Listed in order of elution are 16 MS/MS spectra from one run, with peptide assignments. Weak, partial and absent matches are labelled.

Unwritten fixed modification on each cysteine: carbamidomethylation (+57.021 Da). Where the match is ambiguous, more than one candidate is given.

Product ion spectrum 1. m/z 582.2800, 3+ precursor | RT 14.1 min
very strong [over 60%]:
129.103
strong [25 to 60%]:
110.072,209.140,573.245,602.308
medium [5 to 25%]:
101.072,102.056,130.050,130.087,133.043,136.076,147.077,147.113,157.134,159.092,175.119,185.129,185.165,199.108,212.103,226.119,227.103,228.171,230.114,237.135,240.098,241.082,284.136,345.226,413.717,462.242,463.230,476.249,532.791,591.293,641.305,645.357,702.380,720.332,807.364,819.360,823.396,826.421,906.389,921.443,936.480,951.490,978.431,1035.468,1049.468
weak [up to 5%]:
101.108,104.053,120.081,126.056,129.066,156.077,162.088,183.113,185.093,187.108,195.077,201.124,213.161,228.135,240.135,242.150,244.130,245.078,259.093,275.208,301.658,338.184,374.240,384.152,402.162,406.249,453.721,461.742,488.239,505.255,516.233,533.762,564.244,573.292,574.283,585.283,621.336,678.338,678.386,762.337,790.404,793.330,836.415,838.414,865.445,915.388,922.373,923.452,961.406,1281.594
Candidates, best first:
* HVPEPSSSSSDEVMKK isolated at M+1 (90%)
Fragment annotation: 129.103 [y1-H2O], 110.072 [immonium H], 209.140 [a2], 147.113 [y1], 237.135 [b2], 130.087 [y1-NH3], 463.230 [b4], 102.056 [immonium E], 641.305 [y12++], 101.108 [immonium K], 923.452 [y8], 1281.594 [y12], 836.415 [y7], 453.721 [y8-NH3++], 406.249 [y3], 275.208 [y2], 104.053 [immonium M]

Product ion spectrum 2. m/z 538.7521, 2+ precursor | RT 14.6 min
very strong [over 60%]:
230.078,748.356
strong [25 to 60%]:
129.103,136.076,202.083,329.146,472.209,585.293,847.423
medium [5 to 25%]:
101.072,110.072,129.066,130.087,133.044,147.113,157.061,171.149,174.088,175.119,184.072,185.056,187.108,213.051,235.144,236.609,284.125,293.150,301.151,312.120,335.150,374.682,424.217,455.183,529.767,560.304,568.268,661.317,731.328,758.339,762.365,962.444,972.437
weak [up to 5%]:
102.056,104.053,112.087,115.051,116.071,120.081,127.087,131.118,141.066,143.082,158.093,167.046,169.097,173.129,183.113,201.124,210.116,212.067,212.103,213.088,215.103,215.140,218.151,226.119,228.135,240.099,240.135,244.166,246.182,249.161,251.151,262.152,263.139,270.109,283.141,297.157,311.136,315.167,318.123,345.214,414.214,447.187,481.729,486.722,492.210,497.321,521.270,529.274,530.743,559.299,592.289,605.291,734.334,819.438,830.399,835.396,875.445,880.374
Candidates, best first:
* NDVYLHCR (99%)
Fragment annotation: 748.356 [y5], 230.078 [b2], 585.293 [y4], 472.209 [y3], 329.146 [b3], 202.083 [a2], 136.076 [immonium Y], 847.423 [y6], 175.119 [y1], 335.150 [y2], 110.072 [immonium H], 374.682 [y5++], 455.183 [y3-NH3], 731.328 [y5-NH3], 424.217 [y6++], 312.120 [b3-NH3], 187.108 [int. DV-CO], 301.151 [a3], 962.444 [y7], 568.268 [y4-NH3], 213.051 [b2-NH3], 133.044 [immonium C(cam)], 235.144 [int. VY-CO], 293.150 [y4++], 318.123 [y2-NH3], 263.139 [int. VY], 212.067 [b2-H2O], 414.214 [int. YLH], 158.093 [y1-NH3], 481.729 [y7++], 215.103 [int. DV], 311.136 [b3-H2O], 492.210 [b4], 605.291 [b5], 112.087 [immonium R-NH3], 251.151 [int. LH], 830.399 [y6-NH3]

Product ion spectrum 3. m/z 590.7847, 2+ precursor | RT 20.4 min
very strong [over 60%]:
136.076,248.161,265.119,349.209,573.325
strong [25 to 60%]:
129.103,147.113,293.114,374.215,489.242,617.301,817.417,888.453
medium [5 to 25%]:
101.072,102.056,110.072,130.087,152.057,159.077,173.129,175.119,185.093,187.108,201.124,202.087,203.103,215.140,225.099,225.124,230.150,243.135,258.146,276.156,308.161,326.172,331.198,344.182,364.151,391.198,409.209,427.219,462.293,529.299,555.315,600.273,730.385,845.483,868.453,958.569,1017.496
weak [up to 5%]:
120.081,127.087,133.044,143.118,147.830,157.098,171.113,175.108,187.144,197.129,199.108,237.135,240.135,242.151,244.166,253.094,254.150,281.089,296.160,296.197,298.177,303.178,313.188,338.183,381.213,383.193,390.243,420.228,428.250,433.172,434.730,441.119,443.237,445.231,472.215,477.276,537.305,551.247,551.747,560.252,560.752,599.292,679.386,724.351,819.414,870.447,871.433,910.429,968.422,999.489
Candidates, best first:
* YEASLQN[+0.9840]AQR (99%)
Fragment annotation: 136.076 [immonium Y], 265.119 [a2], 888.453 [y8], 374.215 [y3], 293.114 [b2], 489.242 [y4], 617.301 [y5], 817.417 [y7], 409.209 [y7++], 175.119 [y1], 730.385 [y6], 102.056 [immonium E], 1017.496 [y9], 600.273 [y5-NH3], 364.151 [b3], 101.072 [immonium Q], 303.178 [y2], 472.215 [y4-NH3], 871.433 [y8-NH3], 433.172 [b4-H2O], 870.447 [y8-H2O], 999.489 [y9-H2O]

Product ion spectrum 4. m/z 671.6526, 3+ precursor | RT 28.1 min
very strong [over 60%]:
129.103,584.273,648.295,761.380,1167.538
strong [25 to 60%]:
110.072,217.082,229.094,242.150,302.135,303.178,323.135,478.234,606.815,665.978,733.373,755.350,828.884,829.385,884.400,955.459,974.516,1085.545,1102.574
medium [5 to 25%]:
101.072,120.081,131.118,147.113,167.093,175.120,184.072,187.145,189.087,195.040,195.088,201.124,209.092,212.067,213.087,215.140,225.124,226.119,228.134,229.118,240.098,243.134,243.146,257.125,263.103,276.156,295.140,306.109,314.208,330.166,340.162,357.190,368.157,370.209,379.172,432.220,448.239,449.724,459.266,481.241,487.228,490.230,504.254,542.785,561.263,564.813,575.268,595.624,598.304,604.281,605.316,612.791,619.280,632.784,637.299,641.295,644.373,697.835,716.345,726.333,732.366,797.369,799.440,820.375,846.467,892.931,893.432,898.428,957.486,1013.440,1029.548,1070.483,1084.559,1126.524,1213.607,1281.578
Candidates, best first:
* NNKFDLNPDGHLSEEQR (99%)
Fragment annotation: 648.295 [y5], 584.273 [y10++], 761.380 [y6], 1167.538 [y10], 829.385 [b7-NH3], 828.884 [y14++], 303.178 [y2], 217.082 [int. SE], 955.459 [y8], 110.072 [immonium H], 478.234 [y8++], 665.978 [parent-NH3+++], 229.094 [b2], 755.350 [y13++], 641.295 [y11++], 175.120 [y1], 212.067 [b2-NH3], 340.162 [b3-NH3], 449.724 [y7++], 893.432 [y15++ iso1], 697.835 [y12++], 575.268 [y10-H2O++], 213.087 [int. PD], 189.087 [int. SE-CO], 561.263 [y4], 595.624 [y15+++], 195.088 [int. GH], 201.124 [int. LS], 892.931 [y15++], 1070.483 [y9], 229.118 [int. DL], 263.103 [int. FD], 432.220 [y3], 504.254 [b4], 330.166 [int. LSE], 820.375 [y14-NH3++], 490.230 [int. FDLN], 632.784 [y11-NH3++], 619.280 [b5], 487.228 [b4-NH3], 1281.578 [y11], 120.081 [immonium F], 228.134 [int. LN], 101.072 [immonium Q], 357.190 [b3], 732.366 [b6], 167.093 [int. GH-CO], 243.146 [int. NK]

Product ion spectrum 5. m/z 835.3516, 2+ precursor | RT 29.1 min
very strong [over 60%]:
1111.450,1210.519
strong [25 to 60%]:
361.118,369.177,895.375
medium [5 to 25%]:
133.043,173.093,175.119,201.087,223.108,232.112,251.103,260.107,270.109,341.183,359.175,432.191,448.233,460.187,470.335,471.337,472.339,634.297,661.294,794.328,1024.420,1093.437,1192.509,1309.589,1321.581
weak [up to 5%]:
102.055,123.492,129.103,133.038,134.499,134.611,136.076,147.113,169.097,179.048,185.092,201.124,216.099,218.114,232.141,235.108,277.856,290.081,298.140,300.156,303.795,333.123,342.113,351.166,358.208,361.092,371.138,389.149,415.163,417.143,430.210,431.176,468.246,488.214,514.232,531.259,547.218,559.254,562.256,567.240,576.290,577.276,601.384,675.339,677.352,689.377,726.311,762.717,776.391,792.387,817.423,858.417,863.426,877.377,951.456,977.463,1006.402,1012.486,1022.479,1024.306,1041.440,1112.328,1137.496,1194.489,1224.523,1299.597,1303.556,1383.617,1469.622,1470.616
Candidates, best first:
* AECVVSETCGECIR (99%)
Fragment annotation: 1111.450 [y9], 1210.519 [y10], 361.118 [b3], 895.375 [y7], 133.043 [immonium C(cam)], 1024.420 [y8], 460.187 [b4], 260.107 [int. CV], 232.112 [int. CV-CO], 1309.589 [y11], 201.087 [b2], 794.328 [y6], 634.297 [y5], 175.119 [y1], 1093.437 [b10], 359.175 [int. CVV], 448.233 [y3], 432.191 [a4], 1192.509 [y10-H2O], 173.093 [a2], 333.123 [a3], 531.259 [a5], 559.254 [b5], 290.081 [int. EC], 1470.616 [y12 iso1], 371.138 [int. ECV-H2O], 389.149 [int. ECV], 1469.622 [y12], 547.218 [y9-H2O++], 577.276 [y4], 102.055 [immonium E], 1006.402 [y8-H2O], 488.214 [int. ECVV], 726.311 [y12-H2O++]

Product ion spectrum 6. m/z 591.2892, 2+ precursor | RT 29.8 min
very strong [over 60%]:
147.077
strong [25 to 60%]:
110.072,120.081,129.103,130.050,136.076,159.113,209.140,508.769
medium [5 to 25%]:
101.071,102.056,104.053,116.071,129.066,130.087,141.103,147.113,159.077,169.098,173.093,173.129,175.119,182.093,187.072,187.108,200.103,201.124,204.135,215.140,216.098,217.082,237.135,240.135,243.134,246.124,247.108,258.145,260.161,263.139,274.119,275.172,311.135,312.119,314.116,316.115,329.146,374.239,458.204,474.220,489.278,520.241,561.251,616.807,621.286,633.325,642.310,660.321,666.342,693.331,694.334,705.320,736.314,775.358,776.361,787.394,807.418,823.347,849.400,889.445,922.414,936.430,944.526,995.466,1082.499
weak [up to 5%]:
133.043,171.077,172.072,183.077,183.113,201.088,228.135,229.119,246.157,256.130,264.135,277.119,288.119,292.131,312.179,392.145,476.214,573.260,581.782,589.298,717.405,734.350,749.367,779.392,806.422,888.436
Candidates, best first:
* VSSEKEFDLQ (99%)
Fragment annotation: 147.077 [y1], 130.050 [y1-NH3], 120.081 [immonium F], 159.113 [a2], 102.056 [immonium E], 187.108 [b2], 922.414 [b8], 101.071 [immonium Q], 260.161 [y2], 995.466 [y8], 1082.499 [y9], 660.321 [b6], 520.241 [int. KEFD], 169.098 [b2-H2O], 474.220 [int. SEKE], 243.134 [y2-NH3], 129.066 [y1-H2O], 642.310 [b6-H2O], 779.392 [y6], 256.130 [b3-H2O], 392.145 [int. EFD]

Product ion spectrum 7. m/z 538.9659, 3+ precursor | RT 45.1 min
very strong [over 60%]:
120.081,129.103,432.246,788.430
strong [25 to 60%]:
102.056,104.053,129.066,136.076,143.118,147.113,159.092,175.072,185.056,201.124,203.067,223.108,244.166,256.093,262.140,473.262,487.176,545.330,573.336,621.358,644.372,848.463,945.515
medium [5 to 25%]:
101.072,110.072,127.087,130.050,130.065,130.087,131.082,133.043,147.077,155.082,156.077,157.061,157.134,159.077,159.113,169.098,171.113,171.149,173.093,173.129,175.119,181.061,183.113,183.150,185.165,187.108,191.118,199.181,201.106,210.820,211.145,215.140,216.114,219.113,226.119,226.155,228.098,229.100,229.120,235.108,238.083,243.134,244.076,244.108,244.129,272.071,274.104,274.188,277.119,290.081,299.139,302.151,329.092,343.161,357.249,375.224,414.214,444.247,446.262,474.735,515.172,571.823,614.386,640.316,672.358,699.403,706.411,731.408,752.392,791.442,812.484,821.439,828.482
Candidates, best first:
* DSAVVSDKIEVNLPK isolated at M+1 (99%)
Fragment annotation: 129.103 [y1-H2O], 244.166 [y2], 147.113 [y1], 256.093 [b3-H2O], 185.056 [b2-H2O], 175.072 [a2], 102.056 [immonium E], 203.067 [b2], 621.358 [y11++], 130.087 [y1-NH3], 274.104 [b3], 571.823 [y10++], 699.403 [y6], 812.484 [y7], 706.411 [y13++], 226.155 [y2-H2O], 357.249 [y3]

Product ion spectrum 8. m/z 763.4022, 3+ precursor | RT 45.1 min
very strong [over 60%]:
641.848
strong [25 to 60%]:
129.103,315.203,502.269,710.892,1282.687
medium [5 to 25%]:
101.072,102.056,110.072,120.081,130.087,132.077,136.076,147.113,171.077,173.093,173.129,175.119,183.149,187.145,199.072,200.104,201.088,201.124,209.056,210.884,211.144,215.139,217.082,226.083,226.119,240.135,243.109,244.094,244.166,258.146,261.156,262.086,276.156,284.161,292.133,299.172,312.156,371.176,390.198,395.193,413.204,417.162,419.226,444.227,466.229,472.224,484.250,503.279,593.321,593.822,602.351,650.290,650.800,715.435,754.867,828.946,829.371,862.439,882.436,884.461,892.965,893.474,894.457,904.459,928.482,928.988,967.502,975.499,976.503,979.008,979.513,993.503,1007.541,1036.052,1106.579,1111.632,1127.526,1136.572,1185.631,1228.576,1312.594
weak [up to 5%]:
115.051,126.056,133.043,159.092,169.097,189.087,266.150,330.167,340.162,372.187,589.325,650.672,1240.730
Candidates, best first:
* ESITAEDTAEKPAEVIVIENK isolated at M+2 (99%)
Fragment annotation: 129.103 [y1-H2O], 979.513 [y18++ iso1], 147.113 [y1], 928.988 [y17++ iso1], 1111.632 [y10], 217.082 [b2], 413.204 [b4-H2O], 199.072 [b2-H2O], 261.156 [y2], 503.279 [y4], 893.474 [y16++ iso1], 312.156 [b3-H2O], 102.056 [a1], 390.198 [y3], 928.482 [y17++], 892.965 [y16++], 602.351 [y5], 130.087 [y1-NH3], 884.461 [y16-NH3++], 979.008 [y18++], 715.435 [y6], 372.187 [y3-H2O], 330.167 [b3], 189.087 [a2]

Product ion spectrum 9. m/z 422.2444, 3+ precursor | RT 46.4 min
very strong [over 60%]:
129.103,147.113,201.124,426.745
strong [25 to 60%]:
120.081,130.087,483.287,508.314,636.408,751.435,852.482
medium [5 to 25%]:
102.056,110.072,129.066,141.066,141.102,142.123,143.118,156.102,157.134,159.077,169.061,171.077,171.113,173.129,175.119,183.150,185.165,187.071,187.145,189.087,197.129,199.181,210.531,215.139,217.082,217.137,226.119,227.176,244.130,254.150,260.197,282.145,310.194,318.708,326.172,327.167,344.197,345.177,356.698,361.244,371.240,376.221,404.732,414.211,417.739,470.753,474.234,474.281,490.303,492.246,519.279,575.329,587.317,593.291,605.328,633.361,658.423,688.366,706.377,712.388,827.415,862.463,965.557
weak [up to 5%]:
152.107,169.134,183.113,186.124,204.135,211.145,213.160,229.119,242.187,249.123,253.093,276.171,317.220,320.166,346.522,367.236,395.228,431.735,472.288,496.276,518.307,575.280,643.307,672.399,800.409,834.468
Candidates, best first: no reliable match

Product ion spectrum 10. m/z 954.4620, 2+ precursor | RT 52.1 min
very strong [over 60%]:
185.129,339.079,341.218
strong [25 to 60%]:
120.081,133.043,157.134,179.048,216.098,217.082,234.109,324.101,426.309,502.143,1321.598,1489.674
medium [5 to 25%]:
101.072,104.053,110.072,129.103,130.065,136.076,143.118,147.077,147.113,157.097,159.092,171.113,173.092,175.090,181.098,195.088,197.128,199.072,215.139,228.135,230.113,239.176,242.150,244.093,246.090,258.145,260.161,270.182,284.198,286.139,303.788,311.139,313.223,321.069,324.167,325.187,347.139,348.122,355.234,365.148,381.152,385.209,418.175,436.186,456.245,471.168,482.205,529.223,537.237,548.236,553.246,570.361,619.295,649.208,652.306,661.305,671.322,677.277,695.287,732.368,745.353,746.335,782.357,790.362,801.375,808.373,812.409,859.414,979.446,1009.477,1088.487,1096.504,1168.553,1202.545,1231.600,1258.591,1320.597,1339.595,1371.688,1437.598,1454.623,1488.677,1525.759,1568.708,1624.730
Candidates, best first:
* IAVGIDNESGKTWTAMNT (99%)
Fragment annotation: 185.129 [b2], 341.218 [b4], 216.098 [y2-H2O], 234.109 [y2], 217.082 [y2-NH3], 157.134 [a2], 1321.598 [y12-H2O], 159.092 [immonium W], 313.223 [a4], 284.198 [b3], 104.053 [immonium M], 347.139 [y3-H2O], 418.175 [y4-H2O], 1339.595 [y12], 1454.623 [y13], 385.209 [int. VGID], 1096.504 [y10], 1624.730 [y15], 1371.688 [b13], 365.148 [y3], 228.135 [int. AVG], 661.305 [y12-H2O++], 1009.477 [y9], 270.182 [int. VGI], 286.139 [int. GID], 1437.598 [y13-NH3], 348.122 [y3-NH3], 812.409 [b8], 537.237 [y5], 436.186 [y4], 1525.759 [b15-H2O]

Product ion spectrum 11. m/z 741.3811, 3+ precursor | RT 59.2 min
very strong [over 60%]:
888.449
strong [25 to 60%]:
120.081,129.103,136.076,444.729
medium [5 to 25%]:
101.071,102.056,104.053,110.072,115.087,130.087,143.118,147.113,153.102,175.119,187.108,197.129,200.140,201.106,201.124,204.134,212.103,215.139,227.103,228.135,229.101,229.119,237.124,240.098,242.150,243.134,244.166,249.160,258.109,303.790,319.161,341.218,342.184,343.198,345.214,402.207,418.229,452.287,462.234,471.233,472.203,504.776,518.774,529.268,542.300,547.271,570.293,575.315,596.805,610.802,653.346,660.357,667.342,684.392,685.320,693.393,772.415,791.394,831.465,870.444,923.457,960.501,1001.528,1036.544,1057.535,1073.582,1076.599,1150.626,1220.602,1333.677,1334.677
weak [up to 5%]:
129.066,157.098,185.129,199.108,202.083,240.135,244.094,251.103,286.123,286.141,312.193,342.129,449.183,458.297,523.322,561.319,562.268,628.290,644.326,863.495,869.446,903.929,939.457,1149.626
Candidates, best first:
* KKEEGLSPMGYLPMLEVDGK isolated at M+1 (99%)
Fragment annotation: 888.449 [y8], 136.076 [immonium Y], 129.103 [b2++], 444.729 [y8++], 343.198 [b6++], 660.357 [y6], 1220.602 [b11], 229.101 [int. PM], 201.106 [y4-NH3++], 1001.528 [y9], 147.113 [y1], 204.134 [y2], 1057.535 [b10], 685.320 [int. PMLEVD], 610.802 [b11++], 772.415 [b7], 1334.677 [b12 iso1], 791.394 [y7], 201.124 [int. LS], 243.134 [int. LE], 547.271 [y5], 187.108 [y2-NH3], 1333.677 [b12], 870.444 [y8-H2O], 418.229 [y4], 570.293 [int. PMLEV], 529.268 [b10++], 104.053 [immonium M], 667.342 [b12++], 102.056 [immonium E], 342.184 [int. LPM], 130.087 [y1-NH3], 229.119 [int. EV], 319.161 [y3], 215.139 [int. LE-CO], 286.123 [int. PMG], 449.183 [int. PMGY], 562.268 [int. PMGYL]

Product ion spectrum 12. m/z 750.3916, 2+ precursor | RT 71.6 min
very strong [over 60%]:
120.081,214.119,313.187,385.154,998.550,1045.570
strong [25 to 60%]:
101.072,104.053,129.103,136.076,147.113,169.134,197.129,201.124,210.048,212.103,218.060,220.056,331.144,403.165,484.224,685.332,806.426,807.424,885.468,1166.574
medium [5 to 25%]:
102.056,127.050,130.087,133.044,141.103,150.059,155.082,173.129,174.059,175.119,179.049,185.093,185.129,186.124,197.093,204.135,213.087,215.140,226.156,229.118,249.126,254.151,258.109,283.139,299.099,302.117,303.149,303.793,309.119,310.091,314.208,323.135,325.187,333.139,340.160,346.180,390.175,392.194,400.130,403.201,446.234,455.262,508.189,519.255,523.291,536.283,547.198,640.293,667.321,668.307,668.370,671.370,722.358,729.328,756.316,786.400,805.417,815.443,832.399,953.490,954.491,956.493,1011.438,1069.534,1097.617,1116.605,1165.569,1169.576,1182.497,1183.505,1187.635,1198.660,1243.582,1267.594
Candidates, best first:
* VNVIGANFPANGPVM (99%)
Fragment annotation: 214.119 [b2], 313.187 [b3], 120.081 [immonium F], 685.332 [y7], 104.053 [immonium M], 668.307 [y7-NH3], 346.180 [y3], 403.201 [y4], 254.151 [int. GPV], 186.124 [a2], 340.160 [int. PANG], 832.399 [y8], 283.139 [int. PAN], 815.443 [b8], 536.283 [int. PANGPV], 668.370 [b7], 249.126 [y2], 150.059 [y1], 390.175 [int. GANF], 197.093 [b2-NH3]

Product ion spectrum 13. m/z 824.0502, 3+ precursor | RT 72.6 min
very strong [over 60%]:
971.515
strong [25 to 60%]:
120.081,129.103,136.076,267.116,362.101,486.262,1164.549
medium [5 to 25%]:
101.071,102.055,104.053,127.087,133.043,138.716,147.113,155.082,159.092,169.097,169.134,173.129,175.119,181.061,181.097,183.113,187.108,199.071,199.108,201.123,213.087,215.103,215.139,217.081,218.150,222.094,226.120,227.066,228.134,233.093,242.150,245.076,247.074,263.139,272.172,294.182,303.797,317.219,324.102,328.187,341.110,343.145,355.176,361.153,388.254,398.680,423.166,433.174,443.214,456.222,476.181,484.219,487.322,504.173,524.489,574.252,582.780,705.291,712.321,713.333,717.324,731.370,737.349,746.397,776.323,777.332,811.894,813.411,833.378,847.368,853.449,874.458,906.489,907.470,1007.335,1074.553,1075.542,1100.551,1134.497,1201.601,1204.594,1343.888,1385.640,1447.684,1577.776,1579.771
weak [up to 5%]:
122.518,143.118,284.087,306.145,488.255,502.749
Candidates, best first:
* MDDVLMAAYCVTEPGAGSDVAGIK (99%)
Fragment annotation: 971.515 [y11], 486.262 [y11++], 136.076 [immonium Y], 129.103 [y1-H2O], 362.101 [b3], 104.053 [immonium M], 147.113 [y1], 746.397 [y8], 1201.601 [y13], 133.043 [immonium C(cam)], 874.458 [y10], 847.368 [b8], 343.145 [int. CVT-H2O], 102.055 [immonium E], 487.322 [y5], 574.252 [b5], 388.254 [y4], 705.291 [b6], 317.219 [y3], 247.074 [b2], 361.153 [int. CVT], 242.150 [int. AGI], 226.120 [int. PGA], 443.214 [int. DDVL], 1100.551 [y12], 776.323 [b7], 228.134 [int. VAG], 328.187 [int. DVL], 423.166 [int. YCV], 306.145 [int. AAY]

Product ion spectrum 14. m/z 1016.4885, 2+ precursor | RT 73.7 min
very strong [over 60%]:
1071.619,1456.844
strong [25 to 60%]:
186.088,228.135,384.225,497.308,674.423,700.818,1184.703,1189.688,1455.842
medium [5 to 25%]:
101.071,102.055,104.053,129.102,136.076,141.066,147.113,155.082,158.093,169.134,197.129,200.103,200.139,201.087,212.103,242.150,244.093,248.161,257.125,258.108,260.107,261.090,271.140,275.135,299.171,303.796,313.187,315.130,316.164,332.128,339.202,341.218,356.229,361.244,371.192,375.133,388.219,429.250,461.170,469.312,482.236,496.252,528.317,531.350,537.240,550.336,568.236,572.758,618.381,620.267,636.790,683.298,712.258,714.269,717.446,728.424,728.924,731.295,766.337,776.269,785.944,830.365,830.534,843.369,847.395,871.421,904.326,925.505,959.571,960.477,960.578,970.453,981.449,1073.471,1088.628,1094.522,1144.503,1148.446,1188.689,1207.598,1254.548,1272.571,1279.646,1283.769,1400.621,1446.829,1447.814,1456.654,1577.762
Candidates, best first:
* LGAAALGSDDSDAQQMLLNAA (99%)
Fragment annotation: 384.225 [b5], 497.308 [b6], 104.053 [immonium M], 1272.571 [b14], 313.187 [b4], 1400.621 [b15], 356.229 [a5], 101.071 [immonium Q], 275.135 [y3], 1144.503 [b13], 1073.471 [b12], 242.150 [b3], 257.125 [y3-H2O], 258.108 [y3-NH3], 371.192 [y4-NH3], 871.421 [b10], 469.312 [a6], 388.219 [y4], 1254.548 [b14-H2O]

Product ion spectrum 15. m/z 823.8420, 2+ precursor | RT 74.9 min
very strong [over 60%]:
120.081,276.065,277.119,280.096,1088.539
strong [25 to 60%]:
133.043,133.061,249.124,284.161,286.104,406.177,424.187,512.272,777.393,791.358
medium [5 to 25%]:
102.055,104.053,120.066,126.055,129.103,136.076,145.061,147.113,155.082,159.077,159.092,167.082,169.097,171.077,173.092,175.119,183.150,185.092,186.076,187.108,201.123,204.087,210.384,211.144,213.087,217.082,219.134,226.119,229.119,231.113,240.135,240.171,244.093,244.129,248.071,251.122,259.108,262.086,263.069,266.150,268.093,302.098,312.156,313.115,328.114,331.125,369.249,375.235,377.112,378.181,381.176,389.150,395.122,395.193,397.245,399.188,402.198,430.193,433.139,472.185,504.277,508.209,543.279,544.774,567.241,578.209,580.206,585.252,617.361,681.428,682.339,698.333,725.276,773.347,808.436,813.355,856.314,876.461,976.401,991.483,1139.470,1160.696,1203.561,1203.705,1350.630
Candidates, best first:
* EFFMDGEPSVIDCT (99%)
Fragment annotation: 120.081 [immonium F], 280.096 [y2], 277.119 [b2], 133.043 [immonium C(cam)], 512.272 [int. PSVID], 424.187 [b3], 406.177 [b3-H2O], 249.124 [a2], 791.358 [y7], 284.161 [int. PSV], 433.139 [int. MDGE], 302.098 [int. DGE], 266.150 [int. PSV-H2O], 395.122 [y3], 389.150 [int. IDC], 397.245 [int. PSVI], 262.086 [y2-H2O], 856.314 [b7], 377.112 [y3-H2O], 104.053 [immonium M], 508.209 [y4], 259.108 [b2-H2O], 102.055 [a1], 1139.470 [b10], 773.347 [y7-H2O], 120.066 [y1]

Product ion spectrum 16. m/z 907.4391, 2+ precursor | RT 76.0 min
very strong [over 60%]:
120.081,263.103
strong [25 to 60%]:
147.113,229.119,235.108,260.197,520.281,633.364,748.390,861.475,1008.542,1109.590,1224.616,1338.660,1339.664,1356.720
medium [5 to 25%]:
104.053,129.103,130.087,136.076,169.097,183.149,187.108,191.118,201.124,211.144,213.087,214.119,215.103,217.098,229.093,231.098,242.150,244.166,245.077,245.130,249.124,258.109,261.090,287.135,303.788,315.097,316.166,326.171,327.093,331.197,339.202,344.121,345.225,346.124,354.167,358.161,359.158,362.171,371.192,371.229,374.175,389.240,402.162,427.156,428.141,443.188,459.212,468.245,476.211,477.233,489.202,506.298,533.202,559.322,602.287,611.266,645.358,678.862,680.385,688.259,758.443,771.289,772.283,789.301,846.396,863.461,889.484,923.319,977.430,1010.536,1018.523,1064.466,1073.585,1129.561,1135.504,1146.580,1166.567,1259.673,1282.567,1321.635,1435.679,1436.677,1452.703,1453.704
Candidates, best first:
* FDVNNDTFLDLMELK (99%)
Fragment annotation: 263.103 [b2], 120.081 [immonium F], 633.364 [y5], 748.390 [y6], 1008.542 [y8], 260.197 [y2], 861.475 [y7], 1109.590 [y9], 520.281 [y4], 235.108 [a2], 147.113 [y1], 1224.616 [y10], 1339.664 [y11 iso1], 229.119 [int. LD], 1338.660 [y11], 1453.704 [y12 iso1], 371.229 [y3-H2O], 1452.703 [y12], 389.240 [y3], 214.119 [int. VN], 129.103 [y1-H2O], 362.171 [b3], 187.108 [int. DV-CO], 1436.677 [y12-NH3 iso1], 229.093 [int. NN], 130.087 [y1-NH3], 344.121 [int. NND], 1435.679 [y12-NH3], 374.175 [int. LME], 261.090 [int. ME], 489.202 [int. DLME], 476.211 [b4], 215.103 [int. DV], 201.124 [int. LD-CO], 1321.635 [y11-NH3], 249.124 [int. TF], 443.188 [int. DVNN], 104.053 [immonium M], 688.259 [b6-NH3], 789.301 [b7-NH3], 245.130 [int. LM], 477.233 [int. DTFL]

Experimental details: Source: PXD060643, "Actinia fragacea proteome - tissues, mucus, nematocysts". The biological material was derived from Actinia fragacea. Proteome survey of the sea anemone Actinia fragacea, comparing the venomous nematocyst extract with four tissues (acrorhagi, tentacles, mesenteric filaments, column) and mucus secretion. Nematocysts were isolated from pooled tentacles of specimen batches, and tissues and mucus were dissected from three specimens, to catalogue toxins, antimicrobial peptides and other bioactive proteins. Experimental condition: extract: SDT buffer protein extract, trypsin digest. Cleaved with trypsin. Spectra were acquired by HCD fragmentation; the instrument was Q Exactive HF.